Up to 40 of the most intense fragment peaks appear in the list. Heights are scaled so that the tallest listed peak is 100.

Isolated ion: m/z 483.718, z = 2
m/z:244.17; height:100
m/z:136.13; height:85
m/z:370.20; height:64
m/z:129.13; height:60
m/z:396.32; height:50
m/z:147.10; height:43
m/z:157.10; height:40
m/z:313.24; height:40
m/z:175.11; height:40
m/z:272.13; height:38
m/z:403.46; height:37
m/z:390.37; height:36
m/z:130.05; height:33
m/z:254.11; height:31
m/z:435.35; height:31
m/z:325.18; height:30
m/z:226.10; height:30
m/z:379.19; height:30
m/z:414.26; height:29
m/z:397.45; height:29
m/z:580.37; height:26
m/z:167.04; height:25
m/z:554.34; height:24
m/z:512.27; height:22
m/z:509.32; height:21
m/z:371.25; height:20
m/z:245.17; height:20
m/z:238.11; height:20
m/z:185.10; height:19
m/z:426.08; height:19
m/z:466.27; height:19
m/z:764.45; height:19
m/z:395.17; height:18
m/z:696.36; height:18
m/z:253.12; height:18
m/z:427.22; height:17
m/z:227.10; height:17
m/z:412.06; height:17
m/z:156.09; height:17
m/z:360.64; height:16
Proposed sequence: ENQALS[Phospho]PK [90%]
PTMs: phosphorylation on S6 | Intensity explained: 28% | From protein: NUT family member 1 (Nutm1, Q8BHP2) | Residues: 819-826 | Taxon: Mus musculus | Measured neutral mass: 965.421 Da | Order not shown by the fragments: E1-P7
Marked peaks:
244.17 y2 or b2
370.20 y7-H3PO4 2+
129.13 y1-H2O
147.10 y1
313.24 y3-H3PO4 or y6-H3PO4 2+
226.10 b2-H2O or y2-H2O
426.08 b4-NH3 or y4-H3PO4

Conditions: Origin (species): Mus musculus. The instrument used was Orbitrap Fusion Lumos. Fragment tolerance: 0.5 m/z.